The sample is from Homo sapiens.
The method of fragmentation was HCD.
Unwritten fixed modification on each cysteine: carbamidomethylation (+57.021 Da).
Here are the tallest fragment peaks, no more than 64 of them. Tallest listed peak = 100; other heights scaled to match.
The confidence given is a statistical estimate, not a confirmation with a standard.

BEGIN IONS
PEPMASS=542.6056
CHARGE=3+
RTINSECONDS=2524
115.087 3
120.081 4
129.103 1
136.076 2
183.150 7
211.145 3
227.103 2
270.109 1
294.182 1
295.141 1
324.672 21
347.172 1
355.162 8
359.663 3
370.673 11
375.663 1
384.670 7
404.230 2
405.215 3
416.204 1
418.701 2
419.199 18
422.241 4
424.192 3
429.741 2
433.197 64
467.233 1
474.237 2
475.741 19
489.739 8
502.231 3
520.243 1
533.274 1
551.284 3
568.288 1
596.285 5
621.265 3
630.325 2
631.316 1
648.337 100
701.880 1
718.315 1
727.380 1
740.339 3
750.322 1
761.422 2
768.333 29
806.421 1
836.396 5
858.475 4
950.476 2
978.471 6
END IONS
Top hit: GDYREFPIPEQFK (almost certain, 99%)
Modified residues: none | Elemental formula: C76H108N18O22 | Matched intensity: 80% | From protein: Adenylyl cyclase-associated protein 2 (CAP2, P40123) | Residues: 448-460 | Order taken from the database: G1-D2, Y3-E5, F12-K13
Interpreted peaks:
648.337,y5
433.197,b7^2+
768.333,b6
324.672,y5^2+
489.739,b8^2+
355.162,internal PEQ
183.150,internal PI-CO
384.670,b6^2+
978.471,b8
596.285,internal YREF
120.081,immonium F
422.241,y3
858.475,y7
502.231,internal PEQF
551.284,y4
424.192,b7-H2O^2+
621.265,b5
405.215,y3-NH3
740.339,a6
211.145,internal PI
761.422,y6
227.103,internal PE
950.476,a8
429.741,y7^2+
404.230,y3-H2O
630.325,y5-H2O
136.076,immonium Y
294.182,y2
750.322,b6-H2O
375.663,b6-H2O^2+
631.316,y5-NH3
727.380,y11^2+
533.274,y4-H2O
129.103,y1-H2O